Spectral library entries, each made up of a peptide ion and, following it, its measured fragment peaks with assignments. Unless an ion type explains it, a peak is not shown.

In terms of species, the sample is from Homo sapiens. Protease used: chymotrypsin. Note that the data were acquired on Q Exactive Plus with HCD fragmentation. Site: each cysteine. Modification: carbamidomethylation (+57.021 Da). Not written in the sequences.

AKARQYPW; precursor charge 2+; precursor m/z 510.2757
mz=136.08 int=9 (imm. Y); mz=159.09 int=6 (imm. W); mz=183.11 int=2 (b2-NH3);
mz=200.14 int=8 (b2); mz=205.10 int=12 (y1); mz=302.15 int=100 (y2);
mz=351.19 int=3 (b6-NH3^2); mz=359.70 int=9 (b6^2); mz=399.72 int=3 (b7-NH3^2);
mz=408.23 int=25 (b7^2); mz=427.28 int=5 (b4); mz=465.21 int=4 (y3);
mz=474.76 int=11 (y7^2); mz=501.27 int=2 (prec-H2O^2); mz=501.76 int=3 (prec-NH3^2);
mz=519.27 int=6 (internal-ARQY); mz=527.34 int=2 (a5); mz=555.34 int=11 (b5);
mz=690.40 int=43 (a6); mz=701.37 int=6 (b6-NH3); mz=718.40 int=69 (b6);
mz=749.37 int=6 (y5); mz=820.41 int=53 (y6)
ID confidence: 0.99